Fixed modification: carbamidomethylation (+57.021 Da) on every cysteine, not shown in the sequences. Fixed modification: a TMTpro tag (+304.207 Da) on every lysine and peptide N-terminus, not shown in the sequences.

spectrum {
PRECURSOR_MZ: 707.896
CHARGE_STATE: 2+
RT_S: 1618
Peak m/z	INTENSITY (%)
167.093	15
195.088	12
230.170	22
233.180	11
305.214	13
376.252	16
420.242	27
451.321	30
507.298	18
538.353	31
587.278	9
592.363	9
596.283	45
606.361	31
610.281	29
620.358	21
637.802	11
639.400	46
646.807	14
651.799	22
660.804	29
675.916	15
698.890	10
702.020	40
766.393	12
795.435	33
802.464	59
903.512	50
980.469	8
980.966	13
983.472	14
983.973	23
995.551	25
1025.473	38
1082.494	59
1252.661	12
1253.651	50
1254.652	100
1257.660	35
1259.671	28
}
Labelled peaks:
m/z 451.321: y1
m/z 795.435: y4
m/z 995.551: y6
m/z 420.242: b1
m/z 620.358: b3
m/z 592.363: a3
m/z 698.890: precursor-H2O²⁺
m/z 305.214: cleaved tag
Interpretation: DSLSPCK
Confidence: 75%
Observed mass: 1413.777 Da

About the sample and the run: Species sampled: Mus musculus. Proximity biotinylation with an Arl13b-TurboID knock-in mouse was used to map the proteome of primary cilia in brain and compare it with kidney cilia. Streptavidin-enriched biotinylated proteins from TurboID and control tissues were quantified by multiplexed TMTpro proteomics after high-pH fractionation. Proteolysis was carried out with trypsin. The method of fragmentation was HCD.